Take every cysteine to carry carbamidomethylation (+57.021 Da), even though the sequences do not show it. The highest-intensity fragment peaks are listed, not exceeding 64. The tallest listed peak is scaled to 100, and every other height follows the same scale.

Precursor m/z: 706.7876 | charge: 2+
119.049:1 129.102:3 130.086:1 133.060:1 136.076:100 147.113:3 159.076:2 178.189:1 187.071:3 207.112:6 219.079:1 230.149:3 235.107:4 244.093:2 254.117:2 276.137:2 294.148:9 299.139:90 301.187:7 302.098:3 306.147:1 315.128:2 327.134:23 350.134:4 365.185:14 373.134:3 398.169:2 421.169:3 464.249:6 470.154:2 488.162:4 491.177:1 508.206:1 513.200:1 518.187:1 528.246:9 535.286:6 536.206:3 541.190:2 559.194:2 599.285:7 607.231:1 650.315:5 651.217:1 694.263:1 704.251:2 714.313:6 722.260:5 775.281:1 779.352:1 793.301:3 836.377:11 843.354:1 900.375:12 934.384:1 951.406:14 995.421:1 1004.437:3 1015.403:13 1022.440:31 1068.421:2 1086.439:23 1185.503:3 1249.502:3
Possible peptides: {"YYADGEDAYAM(ox)K": "secure, 99%"}
Modifications: oxidation on M11
Formula: C62H85N13O23S
Error: +0.3 ppm
Matched intensity: 91%
Cleavages seen: 11 of 11
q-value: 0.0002
Measured neutral mass: 1411.561 Da
Order not shown by the fragments: none
Labelled peaks: y1-H2O = 129.102 | y1-NH3 = 130.086 | Imm-Y = 136.076 | y1 = 147.113 | AD-CO internal = 159.076 | AD internal = 187.071 | YA-CO internal = 207.112 | AM(ox) internal = 219.079 | y2-CH4SO = 230.149 | YA internal = 235.107 | ADG internal = 244.093 | y2-H2O = 276.137 | y2 = 294.148 | a2 = 299.139 | y3-CH4SO = 301.187 | DGE internal = 302.098 | AYA internal = 306.147 | b2 = 327.134 | YAD internal = 350.134 | y3 = 365.185 | ADGE internal = 373.134 | b3 = 398.169 | DAYA internal = 421.169 | y4-CH4SO = 464.249 | y9^2 = 508.206 | b4 = 513.200 | y4 = 528.246 | y5-CH4SO = 535.286 | y5 = 599.285 | y6-CH4SO = 650.315 | y6 = 714.313 | y7-CH4SO = 779.352 | y8-CH4SO = 836.377 | y7 = 843.354 | y8 = 900.375 | y9-CH4SO = 951.406 | y9 = 1015.403 | y10-CH4SO = 1022.440 | y10-H2O = 1068.421 | y10 = 1086.439 | y11-CH4SO = 1185.503 | y11 = 1249.502

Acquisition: The peptides come from proteins digested with trypsin. Data acquired on Orbitrap Fusion Lumos.